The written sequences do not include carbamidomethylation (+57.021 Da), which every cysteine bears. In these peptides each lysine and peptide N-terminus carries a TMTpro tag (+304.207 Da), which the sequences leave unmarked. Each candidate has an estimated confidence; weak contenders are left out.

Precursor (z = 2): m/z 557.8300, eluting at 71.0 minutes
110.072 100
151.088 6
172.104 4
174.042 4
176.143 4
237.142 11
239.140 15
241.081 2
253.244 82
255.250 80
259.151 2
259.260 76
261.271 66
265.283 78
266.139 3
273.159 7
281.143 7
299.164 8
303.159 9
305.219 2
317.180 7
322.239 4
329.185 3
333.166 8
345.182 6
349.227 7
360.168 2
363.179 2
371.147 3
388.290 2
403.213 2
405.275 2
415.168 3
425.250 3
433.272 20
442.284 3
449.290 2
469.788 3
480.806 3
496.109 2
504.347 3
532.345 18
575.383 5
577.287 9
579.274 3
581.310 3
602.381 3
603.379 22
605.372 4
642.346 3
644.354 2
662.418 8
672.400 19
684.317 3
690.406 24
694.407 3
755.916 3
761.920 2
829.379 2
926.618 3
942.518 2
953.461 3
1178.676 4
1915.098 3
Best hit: QVASHVGL
Conf.: 0.90
PTMs: only the fixed ones
Theoretical neutral mass: 1113.6467 Da
Precursor mass error: -1.1 ppm
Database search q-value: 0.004
Observed mass: 1113.645 Da
Termini: one end was not made by the enzyme
Annotation:
m/z 110.072: immonium H
m/z 405.275: a1+
m/z 425.250: y4+
m/z 433.272: b1+
m/z 504.347: a2+
m/z 532.345: b2+
m/z 575.383: a3+
m/z 603.379: b3+
m/z 662.418: a4+
m/z 672.400: b4-H2O+
m/z 690.406: b4+

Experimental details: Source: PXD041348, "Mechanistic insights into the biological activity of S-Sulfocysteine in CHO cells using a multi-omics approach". The sample derives from Cricetulus griseus. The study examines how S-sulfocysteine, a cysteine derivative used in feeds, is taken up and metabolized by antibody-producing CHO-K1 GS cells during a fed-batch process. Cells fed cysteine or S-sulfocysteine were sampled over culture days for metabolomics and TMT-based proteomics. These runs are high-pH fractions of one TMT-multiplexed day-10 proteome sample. Experimental condition: run type: fraction series; strain: CHO-K1 GS; material: cells; extract: tryptic peptides, high pH reversed-phase fraction; fraction: fraction 2. Proteolysis was carried out with trypsin. MS instrument: timsTOF Pro.